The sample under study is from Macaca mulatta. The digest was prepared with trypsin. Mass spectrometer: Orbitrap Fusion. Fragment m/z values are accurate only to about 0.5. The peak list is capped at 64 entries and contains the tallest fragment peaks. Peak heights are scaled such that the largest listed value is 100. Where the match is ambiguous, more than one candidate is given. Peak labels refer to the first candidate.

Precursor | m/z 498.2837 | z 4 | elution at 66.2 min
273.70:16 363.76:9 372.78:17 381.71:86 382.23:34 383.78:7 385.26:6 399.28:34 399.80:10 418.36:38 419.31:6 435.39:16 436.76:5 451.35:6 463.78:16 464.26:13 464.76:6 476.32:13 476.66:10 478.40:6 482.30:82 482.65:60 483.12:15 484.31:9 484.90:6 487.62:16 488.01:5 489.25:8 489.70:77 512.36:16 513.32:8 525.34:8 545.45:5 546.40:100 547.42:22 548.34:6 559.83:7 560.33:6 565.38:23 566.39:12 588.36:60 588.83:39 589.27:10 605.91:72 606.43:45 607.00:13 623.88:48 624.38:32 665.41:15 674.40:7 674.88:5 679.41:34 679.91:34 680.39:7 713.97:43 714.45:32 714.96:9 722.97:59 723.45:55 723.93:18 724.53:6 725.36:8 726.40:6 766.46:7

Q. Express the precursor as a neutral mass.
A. First m/z − 1.00728, then × 4: 1989.106 Da.

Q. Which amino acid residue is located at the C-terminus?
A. Arginine (R)

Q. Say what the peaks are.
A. {"399.28": "y3", "512.36": "y4", "559.83": "y9^2", "588.36": "y10^2", "623.88": "y11^2", "674.40": "y12^2", "722.97": "y13^2", "482.65": "y13^3", "418.36": "b1", "546.40": "b2", "419.31": "b1 M+1", "547.42": "b2 M+1"}

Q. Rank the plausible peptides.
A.
  [TMTpro]-LQPTAGLQDLHIHSR [0.99]

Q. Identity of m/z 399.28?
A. The m/z 399.28 peak is y3, meaning the last 3 residues (HSR), charge 1+.

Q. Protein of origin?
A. Adhesion G-protein coupled receptor G1 (ADGRG1, Q50DM8), residues 240 to 254 (other genes whose proteins hold it: 2).